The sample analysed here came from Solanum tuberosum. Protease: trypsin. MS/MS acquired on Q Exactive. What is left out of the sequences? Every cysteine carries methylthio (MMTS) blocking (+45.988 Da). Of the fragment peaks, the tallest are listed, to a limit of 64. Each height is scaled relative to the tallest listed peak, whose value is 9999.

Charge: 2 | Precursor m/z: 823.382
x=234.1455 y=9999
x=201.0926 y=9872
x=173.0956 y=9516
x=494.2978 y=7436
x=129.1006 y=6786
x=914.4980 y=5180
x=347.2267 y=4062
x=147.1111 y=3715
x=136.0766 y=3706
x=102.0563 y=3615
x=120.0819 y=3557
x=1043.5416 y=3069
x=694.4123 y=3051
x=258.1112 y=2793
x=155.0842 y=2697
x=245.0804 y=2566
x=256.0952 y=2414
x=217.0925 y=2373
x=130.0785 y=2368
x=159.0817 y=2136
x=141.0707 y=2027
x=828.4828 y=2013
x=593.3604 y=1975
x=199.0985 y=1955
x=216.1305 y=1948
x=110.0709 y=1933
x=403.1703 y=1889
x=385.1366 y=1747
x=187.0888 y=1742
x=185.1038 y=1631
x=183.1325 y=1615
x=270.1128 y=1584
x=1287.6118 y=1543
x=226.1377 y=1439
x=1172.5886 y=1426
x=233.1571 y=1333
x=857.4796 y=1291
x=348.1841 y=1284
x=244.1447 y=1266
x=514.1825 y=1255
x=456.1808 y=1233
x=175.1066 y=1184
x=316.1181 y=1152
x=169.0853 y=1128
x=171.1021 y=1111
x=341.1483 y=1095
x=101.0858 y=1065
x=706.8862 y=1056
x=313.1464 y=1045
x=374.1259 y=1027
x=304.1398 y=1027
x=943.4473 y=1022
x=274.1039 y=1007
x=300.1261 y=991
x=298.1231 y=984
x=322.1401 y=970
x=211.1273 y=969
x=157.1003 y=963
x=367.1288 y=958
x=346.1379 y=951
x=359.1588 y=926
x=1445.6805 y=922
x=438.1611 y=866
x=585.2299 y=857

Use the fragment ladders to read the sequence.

The precursor at m/z 823.382, charge 2+, has a neutral mass of 1644.749 Da.

We read the y series from the C-terminus, starting from water plus a proton (19.018):
y1 147.1111: +128.0933 = K
y2 234.1455: +87.0344 = S
y3 347.2267: +113.0812 = L/I
y4 494.2978: +147.0711 = F
y5 593.3604: +99.0626 = V
y6 694.4123: +101.0519 = T
y7 857.4796: +163.0673 = Y
y8 914.4980: +57.0184 = G
y9 1043.5416: +129.0436 = E
y10 1172.5886: +129.0470 = E
y11 1287.6118: +115.0232 = D
y13 1445.6805: +158.0687 = tentatively A + S, or G + T, order unknown
What remains between the final y ion and the whole peptide (MH+)? 200.08 = tentatively A + E, order unknown

b ions, from the N-terminus, starting at a proton (1.007):
b? 258.1112: +257.1039 = tentatively A + W, or E + Q, order unknown
b? 359.1588: +101.0476 = T

From b 258.1112, y 1445.6805 and the neutral mass: 57.03 = G

Reading, N- to C-terminus: [gap 200.08]GTDEEGYTVFLSK (unresolved stretches are given as masses). Mass does not tell L from I, so L stands for either.

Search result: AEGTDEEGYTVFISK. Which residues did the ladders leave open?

200.08 = AE (calculated 200.080)
The whole peptide comes to 1644.752 Da, against 1644.749 measured.

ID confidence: very strong, 99%
Peak annotations:
  234.15 y2
  494.30 y4
  129.10 y1-H2O
  914.50 y8
  347.23 y3
  147.11 y1
  136.08 imm Y
  102.06 imm E
  120.08 imm F
  1043.54 y9
  694.41 y6
  258.11 b3
  256.10 int GTD-H2O
  593.36 y5
  216.13 y2-H2O
  1287.61 y11
  1172.59 y10
  857.48 y7
  456.18 b5-H2O
  341.15 b4-H2O
  274.10 int GTD
  322.14 int GYT
  359.16 b4
  1445.68 y13